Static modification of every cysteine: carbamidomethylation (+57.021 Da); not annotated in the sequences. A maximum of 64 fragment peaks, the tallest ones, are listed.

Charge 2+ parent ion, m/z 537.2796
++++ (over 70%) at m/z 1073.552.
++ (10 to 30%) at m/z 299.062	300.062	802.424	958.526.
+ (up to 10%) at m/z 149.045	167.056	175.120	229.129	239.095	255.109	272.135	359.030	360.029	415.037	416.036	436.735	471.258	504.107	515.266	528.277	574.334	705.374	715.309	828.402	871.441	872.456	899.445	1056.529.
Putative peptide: DRPMNTLAR (99%)
Precursor mass error: -0.1 ppm | Backbone bonds with an ion: 7 of 8 | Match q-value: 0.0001 | Source protein: non-specific serine/threonine protein kinase (LOC113501668, A0A7E5WES3) | Species: Trichoplusia ni | Measured neutral mass: 1072.545 Da | Residues whose order the peaks leave open: N5-T6
Interpreted peaks: 175.120 = y1 | 229.129 = y2-NH3 | 255.109 = b2-NH3 | 272.135 = b2 | 471.258 = y8-NH3++ | 528.277 = precursor-H2O++ | 574.334 = y5 | 705.374 = y6 | 715.309 = b6 | 802.424 = y7 | 828.402 = b7 | 871.441 = a8 | 899.445 = b8 | 958.526 = y8 | 1073.552 = precursor

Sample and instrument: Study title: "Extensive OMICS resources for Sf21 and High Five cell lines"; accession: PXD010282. Species listed for the study: Spodoptera frugiperda and Trichoplusia ni. Recorded for this sample: strain: High Five; material: cells; extract: tryptic peptides, high pH reversed-phase prefractionated; method: MaxQuant Andromeda peak list, HCD FTMS. Proteins were cut into peptides with trypsin. Fragments with a clear isotope pattern were recalculated as singly charged ions.